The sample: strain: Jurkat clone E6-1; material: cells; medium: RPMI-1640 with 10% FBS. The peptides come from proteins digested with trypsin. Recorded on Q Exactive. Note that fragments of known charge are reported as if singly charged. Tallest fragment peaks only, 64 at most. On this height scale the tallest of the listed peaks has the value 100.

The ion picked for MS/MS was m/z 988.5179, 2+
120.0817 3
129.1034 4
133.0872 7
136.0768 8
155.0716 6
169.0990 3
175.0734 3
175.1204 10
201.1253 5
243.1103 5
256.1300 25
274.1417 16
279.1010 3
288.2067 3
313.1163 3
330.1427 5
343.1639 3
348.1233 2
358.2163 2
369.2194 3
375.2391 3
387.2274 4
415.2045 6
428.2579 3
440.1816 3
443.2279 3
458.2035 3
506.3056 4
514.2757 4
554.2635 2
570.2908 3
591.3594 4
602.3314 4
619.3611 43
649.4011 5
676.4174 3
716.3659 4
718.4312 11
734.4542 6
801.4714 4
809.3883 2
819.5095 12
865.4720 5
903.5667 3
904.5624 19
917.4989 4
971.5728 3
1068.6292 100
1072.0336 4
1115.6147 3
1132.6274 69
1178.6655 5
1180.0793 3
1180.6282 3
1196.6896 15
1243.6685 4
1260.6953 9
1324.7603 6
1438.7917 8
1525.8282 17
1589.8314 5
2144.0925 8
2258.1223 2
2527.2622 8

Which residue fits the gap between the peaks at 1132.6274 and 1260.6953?
Measured gap 128.0679 versus residue mass 128.0586: a match to glutamine (Q).

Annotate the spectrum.
y1 (175.1204), y2 (288.2067), y3 (375.2391), y5 (619.3611), y6 (718.4312), y7 (865.4720), y10 (1132.6274), y11 (1260.6953), y14 (1589.8314), b2 (175.0734), b3 (274.1417), b4 (387.2274), b7 (716.3659), y3-17 (358.2163), y5-17 (602.3314), y7-64 (801.4714), y9-64 (971.5728), y10-64 (1068.6292), y10-17 (1115.6147), y11-64 (1196.6896), y11-17 (1243.6685), y12-64 (1324.7603), y13-64 (1438.7917), y14-64 (1525.8282), b3-18 (256.1300), b4-18 (369.2194), b6-18 (570.2908), int LS (201.1253), int NQ (243.1103), int SNQ (330.1427), int PGLM(ox) (415.2045), int LSNQ (443.2279), int SNQQ (458.2035), int PGLM(ox)V (514.2757), imm(F) (120.0817)

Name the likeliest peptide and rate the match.
SSVLSNQQPGLM(ox)VPFSLR (0.99)

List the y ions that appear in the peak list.
y1, y2, y3, y5, y6, y7, y10, y11 and y14.

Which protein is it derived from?
Protein transport protein Sec24A (SEC24A, O95486), residues 880 to 897.

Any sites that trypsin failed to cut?
No missed sites.

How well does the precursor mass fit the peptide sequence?
Calculated m/z: 988.5171; error: +0.8 ppm.